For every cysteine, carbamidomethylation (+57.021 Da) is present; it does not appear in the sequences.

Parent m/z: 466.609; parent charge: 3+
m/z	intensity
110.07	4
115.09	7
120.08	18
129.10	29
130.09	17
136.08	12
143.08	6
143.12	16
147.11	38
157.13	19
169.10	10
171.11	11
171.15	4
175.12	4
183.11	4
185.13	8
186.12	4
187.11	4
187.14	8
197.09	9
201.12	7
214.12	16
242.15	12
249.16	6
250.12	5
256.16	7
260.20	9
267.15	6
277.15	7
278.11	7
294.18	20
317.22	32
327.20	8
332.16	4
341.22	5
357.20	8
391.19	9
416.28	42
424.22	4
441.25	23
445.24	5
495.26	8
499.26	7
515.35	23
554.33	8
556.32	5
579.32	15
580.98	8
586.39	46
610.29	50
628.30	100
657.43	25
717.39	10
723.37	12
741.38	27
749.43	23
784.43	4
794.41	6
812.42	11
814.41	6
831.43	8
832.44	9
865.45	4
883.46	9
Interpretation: EVRAGDIAAVVGLK - 0.99
Modifications: none
Molecular formula: C61H108N18O19
Matched intensity: 67%
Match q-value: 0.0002
Residues the ladder does not order: E1-D6
Fragment annotation: internal AA-CO 115.09, y1-H2O+ 129.10, y1-NH3+ 130.09, internal AA 143.08, internal AV-CO 143.12, y1+ 147.11, internal IA-CO 157.13, internal AV 171.11, internal IA 185.13, a2+ 201.12, internal AAV 242.15, internal IAA 256.16, y2+ 260.20, y3+ 317.22, internal AVVG 327.20, internal AAVV 341.22, y4+ 416.28, b5-H2O+ 495.26, y5+ 515.35, y6+ 586.39, b6-H2O+ 610.29, b6+ 628.30, y7+ 657.43, b7-H2O+ 723.37, b7+ 741.38, a8+ 784.43, b8-H2O+ 794.41, b8+ 812.42, b9-H2O+ 865.45, b9+ 883.46

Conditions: enzyme=trypsin. Run on Q Exactive Plus, fragmented with HCD.